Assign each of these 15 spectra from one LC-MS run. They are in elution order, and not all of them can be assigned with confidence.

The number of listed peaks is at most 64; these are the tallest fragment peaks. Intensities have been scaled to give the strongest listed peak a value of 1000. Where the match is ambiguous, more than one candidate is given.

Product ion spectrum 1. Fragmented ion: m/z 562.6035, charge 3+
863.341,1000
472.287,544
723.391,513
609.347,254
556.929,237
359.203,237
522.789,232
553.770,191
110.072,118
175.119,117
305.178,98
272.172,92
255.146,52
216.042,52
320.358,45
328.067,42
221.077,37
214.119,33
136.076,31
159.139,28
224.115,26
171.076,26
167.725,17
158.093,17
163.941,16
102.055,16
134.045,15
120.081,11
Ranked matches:
* [TMT6plex]-Y[Phospho]SSSEVNHLSPR isolated at M+1 (tentative)
* [TMT6plex]-YS[Phospho]SSEVNHLSPR isolated at M+1 (doubtful)
* [TMT6plex]-YSSS[Phospho]EVNHLSPR isolated at M+1 (doubtful)
* [TMT6plex]-YSS[Phospho]SEVNHLSPR isolated at M+1 (doubtful)
The site of the modification is ambiguous.
Observed mass: 1684.789 Da (M+1 peak)
Annotation, taking the likeliest candidate:
b5 863.341
y4 472.287
y6 723.391
y5 609.347
y3 359.203
immonium H 110.072
y1 175.119
y5++ 305.178
y2 272.172
y2-NH3 255.146
immonium Y(ph) 216.042
int VN 214.119
immonium Y 136.076
y1-NH3 158.093
immonium E 102.055

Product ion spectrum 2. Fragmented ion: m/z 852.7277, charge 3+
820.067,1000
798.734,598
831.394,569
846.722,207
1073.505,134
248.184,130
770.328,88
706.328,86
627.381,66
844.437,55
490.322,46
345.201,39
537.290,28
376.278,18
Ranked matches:
* [TMT6plex]-DM[Oxidation]YDK[TMT6plex]EY[Phospho]Y[Phospho]SVHNK[TMT6plex] isolated at M+1 (doubtful)
* [TMT6plex]-DM[Oxidation]YDK[TMT6plex]EYY[Phospho]S[Phospho]VHNK[TMT6plex] isolated at M+1 (doubtful)
* [TMT6plex]-DM[Oxidation]YDK[TMT6plex]EY[Phospho]YS[Phospho]VHNK[TMT6plex] isolated at M+1 (doubtful)
The site of the modification is ambiguous.
Observed mass: 2555.161 Da (M+1 peak)
Annotation, taking the likeliest candidate:
p-NH3+++ 846.722
b4 770.328
b4-CH4SO 706.328
y3 627.381
y2 490.322
b1 345.201
y1 376.278

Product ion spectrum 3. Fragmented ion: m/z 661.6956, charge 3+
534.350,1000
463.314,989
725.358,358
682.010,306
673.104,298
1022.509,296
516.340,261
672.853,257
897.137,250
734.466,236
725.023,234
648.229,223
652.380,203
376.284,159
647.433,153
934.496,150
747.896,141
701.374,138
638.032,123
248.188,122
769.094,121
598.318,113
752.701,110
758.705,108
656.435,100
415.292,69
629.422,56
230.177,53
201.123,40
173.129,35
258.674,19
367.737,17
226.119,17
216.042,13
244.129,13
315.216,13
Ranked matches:
* [TMT6plex]-M[Oxidation]TPALC[Carbamidomethyl]RSSSLASK[TMT6plex] (tentative)
Observed mass: 1982.065 Da
Annotation:
y3 534.350
y2 463.314
y3-H2O 516.340
y5 734.466
y1 376.284
y4 647.433
int PALC[Carbamidomethyl]R 598.318
y4-H2O 629.422
int SL 201.123
int SL-CO 173.129
y3-H2O++ 258.674
y5++ 367.737
y4-H2O++ 315.216

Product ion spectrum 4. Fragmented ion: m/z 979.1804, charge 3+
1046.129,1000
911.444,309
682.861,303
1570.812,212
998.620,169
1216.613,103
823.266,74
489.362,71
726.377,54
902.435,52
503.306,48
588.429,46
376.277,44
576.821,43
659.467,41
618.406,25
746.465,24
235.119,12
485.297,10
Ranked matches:
* [TMT6plex]-ATTPPNQGRPDSPVY[Phospho]ANLQELK[TMT6plex] isolated at M+1 (fairly confident)
Chemical formula: C120[13C]8H207N32[15N]2O42P
Theoretical neutral mass: 2933.5054 Da
Observed mass: 2934.519 Da (M+1 peak)
Annotation:
b11++ 682.861
y11 1570.812
y19++ 1216.613
y2 489.362
b12++ 726.377
b3 503.306
y1 376.277
b9++ 576.821
y3 618.406
y4 746.465
b3-H2O 485.297

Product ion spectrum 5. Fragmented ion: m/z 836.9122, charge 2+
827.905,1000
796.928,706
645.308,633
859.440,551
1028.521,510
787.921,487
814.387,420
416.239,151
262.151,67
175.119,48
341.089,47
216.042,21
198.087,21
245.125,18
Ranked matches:
* [TMT6plex]-ADNDITPY[Phospho]LVSR (fairly confident)
Chemical formula: C67[13C]4H115N17[15N]O26P
Theoretical neutral mass: 1671.8072 Da
Observed mass: 1671.810 Da
Termini: one end was not made by the enzyme
Annotation:
p-H2O++ 827.905
b4 645.308
b6 859.440
y8 1028.521
p-H3PO4++ 787.921
y6 814.387
b2 416.239
y2 262.151
y1 175.119
int PY[Phospho] 341.089
immonium Y(ph) 216.042
y2-NH3 245.125

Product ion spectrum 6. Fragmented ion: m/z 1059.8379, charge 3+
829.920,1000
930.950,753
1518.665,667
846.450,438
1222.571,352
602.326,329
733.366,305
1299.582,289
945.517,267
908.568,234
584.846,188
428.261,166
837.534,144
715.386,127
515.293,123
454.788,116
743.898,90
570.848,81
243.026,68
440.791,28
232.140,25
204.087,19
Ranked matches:
* [TMT6plex]-SYK[TMT6plex]APYTC[Carbamidomethyl]GGDSDQY[Phospho]VLMSSPVGR isolated at M+1 (confident)
Chemical formula: C129[13C]8H213N32[15N]2O46PS2
Theoretical neutral mass: 3175.4761 Da
Observed mass: 3176.492 Da (M+1 peak)
Annotation:
b11++ 829.920
b13++ 930.950
y13 1518.665
y8 846.450
b17++ 1222.571
y6 602.326
y7 733.366
y11-NH3 1299.582
y9 945.517
b4 908.568
b6++ 584.846
y4 428.261
b3 837.534
b8++ 715.386
y5 515.293
b4++ 454.788
b9++ 743.898
y2 232.140

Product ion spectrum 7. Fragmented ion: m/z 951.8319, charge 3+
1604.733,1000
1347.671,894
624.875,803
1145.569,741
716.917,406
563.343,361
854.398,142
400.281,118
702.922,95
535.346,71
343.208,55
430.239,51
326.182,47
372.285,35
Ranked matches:
* [TMT6plex]-GLYPGSSK[TMT6plex]PSPIY[Phospho]ISSYSSPAR isolated at M+1 (fairly confident)
Chemical formula: C121[13C]8H201N28[15N]2O40P
Theoretical neutral mass: 2851.4563 Da
Observed mass: 2852.474 Da (M+1 peak)
Annotation:
y14 1604.733
b8++ 624.875
y19++ 1145.569
b10++ 716.917
b3 563.343
y8 854.398
b2 400.281
a3 535.346
y3 343.208
y4 430.239
y3-NH3 326.182
a2 372.285

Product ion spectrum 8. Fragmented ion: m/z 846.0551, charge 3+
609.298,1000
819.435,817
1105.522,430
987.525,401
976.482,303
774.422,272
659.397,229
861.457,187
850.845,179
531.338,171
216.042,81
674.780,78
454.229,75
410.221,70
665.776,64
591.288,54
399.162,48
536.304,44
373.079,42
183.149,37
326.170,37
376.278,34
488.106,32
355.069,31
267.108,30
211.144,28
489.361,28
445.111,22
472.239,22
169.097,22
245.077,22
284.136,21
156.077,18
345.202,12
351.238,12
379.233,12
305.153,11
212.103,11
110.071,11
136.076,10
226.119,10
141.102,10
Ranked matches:
* [TMT6plex]-STLQDSDEY[Phospho]SNPAPLPLDQH (fairly confident)
Chemical formula: C103[13C]4H164N26[15N]O42P
Theoretical neutral mass: 2535.1369 Da
Observed mass: 2535.143 Da
Termini: one end was not made by the enzyme
Annotation:
y5 609.298
y7 819.435
b8 1105.522
y9 987.525
b7 976.482
b5 774.422
b4 659.397
b6 861.457
b3 531.338
immonium Y(ph) 216.042
int PLDQ 454.229
y7++ 410.221
y5-H2O 591.288
y3 399.162
int PLPLD 536.304
int EY[Phospho] 373.079
int PL-CO 183.149
int PLD 326.170
int DEY[Phospho] 488.106
int EY[Phospho]-H2O 355.069
y2-NH3 267.108
int PL 211.144
int Y[Phospho]SN 445.111
int PA 169.097
int DE 245.077
y2 284.136
y1 156.077
int PAPL 379.233
y5++ 305.153
int NP 212.103
immonium H 110.071
immonium Y 136.076
int PA-CO 141.102

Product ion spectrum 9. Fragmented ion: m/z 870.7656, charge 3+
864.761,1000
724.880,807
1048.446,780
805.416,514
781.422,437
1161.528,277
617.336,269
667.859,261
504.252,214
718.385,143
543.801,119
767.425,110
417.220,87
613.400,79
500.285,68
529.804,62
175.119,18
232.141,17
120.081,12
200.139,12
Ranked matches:
* [TMT6plex]-QRVPTGMSFTNIY[Phospho]STLSGQGR isolated at M+1 (confident)
Chemical formula: C106[13C]4H179N31[15N]O37PS
Theoretical neutral mass: 2608.2672 Da
Observed mass: 2609.275 Da (M+1 peak)
Annotation:
p-NH3+++ 864.761
b11++ 724.880
y9 1048.446
y8 805.416
b12++ 781.422
y10 1161.528
y6 617.336
b10++ 667.859
y5 504.252
y7 718.385
b8++ 543.801
y4 417.220
b3 613.400
b7++ 500.285
y1 175.119
y2 232.141
immonium F 120.081

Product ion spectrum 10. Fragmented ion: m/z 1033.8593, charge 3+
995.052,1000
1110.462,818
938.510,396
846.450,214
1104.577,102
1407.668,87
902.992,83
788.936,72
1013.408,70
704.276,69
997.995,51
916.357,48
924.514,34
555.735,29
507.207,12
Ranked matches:
* [TMT6plex]-SSSTGNLLDK[TMT6plex]DDLAIPPPDY[Phospho]GAASR isolated at M+1 (fairly confident)
Chemical formula: C125[13C]8H215N32[15N]2O48P
Theoretical neutral mass: 3097.5375 Da
Observed mass: 3098.556 Da (M+1 peak)
Annotation:
b15++ 995.052
y10 1110.462
b14++ 938.510
b12++ 846.450
b9 1104.577
y13 1407.668
b13++ 902.992
b11++ 788.936
y9 1013.408
y6 704.276
y16++ 997.995
y8 916.357
y10++ 555.735
y9++ 507.207

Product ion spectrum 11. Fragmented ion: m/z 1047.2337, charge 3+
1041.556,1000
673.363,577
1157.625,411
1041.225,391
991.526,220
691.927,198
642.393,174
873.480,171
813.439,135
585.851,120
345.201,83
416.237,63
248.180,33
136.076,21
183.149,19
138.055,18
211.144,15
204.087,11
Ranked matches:
* [TMT6plex]-DAPSVNK[TMT6plex]LVY[Phospho]ENINGLSIPSASGVR isolated at M+1 (fairly confident)
Chemical formula: C129[13C]8H227N34[15N]2O45P
Theoretical neutral mass: 3137.6528 Da
Observed mass: 3138.679 Da (M+1 peak)
Annotation:
p-NH3+++ 13C 1041.556
y7 673.363
y12 1157.625
p-NH3+++ 1041.225
b13++ 991.526
b9++ 691.927
b8++ 642.393
y9 873.480
b6 813.439
b7++ 585.851
b1 345.201
b2 416.237
immonium Y 136.076
int IP-CO 183.149
int IP 211.144

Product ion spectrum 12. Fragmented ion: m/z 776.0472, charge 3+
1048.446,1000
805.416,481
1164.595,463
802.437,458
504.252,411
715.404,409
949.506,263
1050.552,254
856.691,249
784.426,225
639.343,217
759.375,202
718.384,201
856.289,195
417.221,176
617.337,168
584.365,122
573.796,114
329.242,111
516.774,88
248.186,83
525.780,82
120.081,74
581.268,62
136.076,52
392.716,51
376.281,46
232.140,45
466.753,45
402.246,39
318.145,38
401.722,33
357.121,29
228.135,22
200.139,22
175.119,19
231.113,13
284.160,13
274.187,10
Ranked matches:
* [TMT6plex]-VPTGMSFTNIY[Phospho]STLSGQGR isolated at M+1 (confident)
Chemical formula: C95[13C]4H159N25[15N]O34PS
Theoretical neutral mass: 2324.1075 Da
Observed mass: 2325.120 Da (M+1 peak)
Annotation:
y9 1048.446
y8 805.416
b9 1164.595
b6 802.437
y5 504.252
b5 715.404
b7 949.506
b8 1050.552
b6-H2O 784.426
y7 718.384
y4 417.221
y6 617.337
b4 584.365
b1 329.242
immonium F 120.081
y10++ 581.268
immonium Y 136.076
y2 232.140
int IY[Phospho] 357.121
int NI 228.135
int NI-CO 200.139
y1 175.119

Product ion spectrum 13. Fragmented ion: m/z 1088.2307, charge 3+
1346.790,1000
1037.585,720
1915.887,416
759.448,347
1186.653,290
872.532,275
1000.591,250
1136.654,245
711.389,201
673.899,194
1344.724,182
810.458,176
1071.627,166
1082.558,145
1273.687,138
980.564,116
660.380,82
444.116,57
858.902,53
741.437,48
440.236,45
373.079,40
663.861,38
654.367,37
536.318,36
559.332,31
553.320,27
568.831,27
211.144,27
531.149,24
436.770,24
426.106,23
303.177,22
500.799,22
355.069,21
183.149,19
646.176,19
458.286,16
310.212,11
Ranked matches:
* [TMT6plex]-EVTTVLQADSAEY[Phospho]AQPLVGGIVGTLHQR isolated at M+1 (fairly confident)
* [TMT6plex]-EVTTVLQADSAEY[Phospho]AQ[Deamidated]PLVGGIVGTLHQR (doubtful)
The extra dalton could be deamidation or an isotope peak.
Chemical formula: C137[13C]4H231N37[15N]O48P
Theoretical neutral mass: 3260.6645 Da
Observed mass: 3261.670 Da (M+1 peak)
Annotation, taking the likeliest candidate:
y13 1346.790
y10 1037.585
b15 1915.887
b5 759.448
b9 1186.653
b6 872.532
b7 1000.591
y11 1136.654
y6 711.389
y13++ 673.899
b11 1344.724
y7 810.458
b8 1071.627
b10 1273.687
y9 980.564
b4 660.380
int AEY[Phospho] 444.116
b5-H2O 741.437
y3 440.236
int EY[Phospho] 373.079
y5 654.367
b3 559.332
y4 553.320
y11++ 568.831
int PL 211.144
int SAEY[Phospho] 531.149
int AEY[Phospho]-H2O 426.106
y2 303.177
int EY[Phospho]-H2O 355.069
int PL-CO 183.149
b2 458.286
int PLV 310.212

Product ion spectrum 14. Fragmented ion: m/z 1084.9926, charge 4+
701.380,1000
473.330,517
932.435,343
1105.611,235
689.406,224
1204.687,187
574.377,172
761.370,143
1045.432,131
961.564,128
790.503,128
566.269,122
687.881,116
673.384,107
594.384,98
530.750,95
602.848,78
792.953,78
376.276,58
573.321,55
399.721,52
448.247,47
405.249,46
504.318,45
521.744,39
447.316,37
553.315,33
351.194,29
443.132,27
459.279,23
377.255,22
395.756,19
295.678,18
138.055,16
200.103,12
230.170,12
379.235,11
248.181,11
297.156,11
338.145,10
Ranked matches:
* [TMT6plex]-ATGNQPPPLVGTY[Phospho]NTLLSRTDS[Phospho]C[Carbamidomethyl]SSAQAQY[Phospho]DTPK[TMT6plex] (doubtful)
* [TMT6plex]-ATGNQPPPLVGTY[Phospho]NTLLSRT[Phospho]DSC[Carbamidomethyl]SSAQAQY[Phospho]DTPK[TMT6plex] (doubtful)
The site of the modification is ambiguous.
Observed mass: 4335.941 Da
Annotation, taking the likeliest candidate:
b5 701.380
y2 473.330
y5 932.435
y4 689.406
b10 1204.687
y3 574.377
y7++ 566.269
a5 673.384
y6++ 530.750
y1 376.276
b4 573.321
int PPPL 405.249
int PPPLV 504.318
y6-H2O++ 521.744
int AQY[Phospho] 443.132
b3 459.279
int AQ 200.103
intact tag 230.170

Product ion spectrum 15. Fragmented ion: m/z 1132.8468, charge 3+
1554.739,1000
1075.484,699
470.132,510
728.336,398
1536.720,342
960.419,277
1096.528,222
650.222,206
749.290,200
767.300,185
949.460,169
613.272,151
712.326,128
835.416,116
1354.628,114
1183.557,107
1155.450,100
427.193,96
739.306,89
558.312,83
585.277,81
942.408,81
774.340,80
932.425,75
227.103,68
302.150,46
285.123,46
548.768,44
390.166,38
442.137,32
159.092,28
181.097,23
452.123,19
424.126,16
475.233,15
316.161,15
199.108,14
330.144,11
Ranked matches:
* [TMT6plex]-EAQYNNFSGNSLPEY[Phospho]PTVPSYPGSGQWP isolated at M+1 (tentative)
* [TMT6plex]-EAQYNNFSGNSLPEYPTVPSY[Phospho]PGSGQWP isolated at M+1 (doubtful)
* [TMT6plex]-EAQYNNFSGNSLPEYPT[Phospho]VPSYPGSGQWP isolated at M+1 (doubtful)
* [TMT6plex]-EAQYNNFSGNS[Phospho]LPEYPTVPSYPGSGQWP isolated at M+1 (doubtful)
The site of the modification is ambiguous.
Observed mass: 3395.519 Da (M+1 peak)
Annotation, taking the likeliest candidate:
b12 1554.739
y10 1075.484
int PEY[Phospho] 470.132
y7 728.336
b12-H2O 1536.720
y9-H2O 960.419
b7 1096.528
int PEY[Phospho]PTV 767.300
b6 949.460
y6-H2O 613.272
b5 835.416
b10 1354.628
b8 1183.557
int PGSGQ 427.193
b3 558.312
b6-NH3 932.425
int PE 227.103
y2 302.150
int Y[Phospho]PT 442.137
immonium W 159.092
int PT-H2O 181.097
int PEY[Phospho]-H2O 452.123
int Y[Phospho]PT-H2O 424.126
int PT 199.108
int GSGQ 330.144

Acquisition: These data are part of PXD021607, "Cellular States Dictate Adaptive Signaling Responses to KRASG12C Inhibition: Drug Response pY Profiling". The analysed material came from Homo sapiens. The study asks how KRAS G12C mutant lung cancer cell lines adapt their signaling after short-term treatment with the covalent KRAS G12C inhibitor ARS-1620. Phosphotyrosine peptides from untreated and treated cell lines were enriched, TMT-multiplexed and profiled to compare signaling between epithelial and mesenchymal subtypes. Cells lysed in denaturing buffer, reduced/alkylated, trypsin digested, desalted; anti-phosphotyrosine (pY-1000) immunoprecipitation, TMT labelling, IMAC enrichment; nanoLC-MS/MS on Q Exactive HF-X with TMT quantification. Experimental condition: material: KRAS G12C lung cancer cell lines; genotype: KRAS G12C; extract: phosphotyrosine peptide enrichment (anti-pY-1000 and IMAC). Proteins were cut into peptides with trypsin.